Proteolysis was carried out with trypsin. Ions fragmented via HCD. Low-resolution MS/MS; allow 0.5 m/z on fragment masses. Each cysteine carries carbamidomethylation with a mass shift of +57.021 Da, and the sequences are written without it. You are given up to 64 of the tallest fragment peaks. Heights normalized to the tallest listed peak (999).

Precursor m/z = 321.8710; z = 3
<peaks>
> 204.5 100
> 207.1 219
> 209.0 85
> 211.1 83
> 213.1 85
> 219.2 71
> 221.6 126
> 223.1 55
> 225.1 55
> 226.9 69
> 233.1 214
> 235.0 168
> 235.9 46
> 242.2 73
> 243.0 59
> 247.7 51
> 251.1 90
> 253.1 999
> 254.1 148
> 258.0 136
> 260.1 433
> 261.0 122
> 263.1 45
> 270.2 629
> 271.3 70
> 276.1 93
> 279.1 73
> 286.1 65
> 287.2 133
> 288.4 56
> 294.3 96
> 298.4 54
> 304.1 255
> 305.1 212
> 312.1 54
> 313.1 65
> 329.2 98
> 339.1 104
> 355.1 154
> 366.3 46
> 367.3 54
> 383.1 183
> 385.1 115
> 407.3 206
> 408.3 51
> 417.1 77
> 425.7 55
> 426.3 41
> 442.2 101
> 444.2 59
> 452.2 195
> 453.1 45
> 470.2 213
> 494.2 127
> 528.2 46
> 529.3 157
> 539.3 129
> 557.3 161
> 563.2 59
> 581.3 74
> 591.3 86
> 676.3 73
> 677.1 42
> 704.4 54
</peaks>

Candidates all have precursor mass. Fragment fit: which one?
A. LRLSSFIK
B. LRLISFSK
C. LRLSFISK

A = LRLSSFIK.

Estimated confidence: firm, 99%
Annotation:
* 247.7 = y_4++
* 253.1 = b_2-NH3+
* 260.1 = y_2+
* 270.2 = b_2+
* 279.1 = b_5++
* 383.1 = b_3+
* 407.3 = y_3+
* 408.3 = y_3+ iso1
* 425.7 = y_7++
* 452.2 = b_4-H2O+
* 453.1 = b_4-H2O+ iso1
* 470.2 = b_4+
* 494.2 = y_4+
* 557.3 = b_5+
* 581.3 = y_5+
* 704.4 = b_6+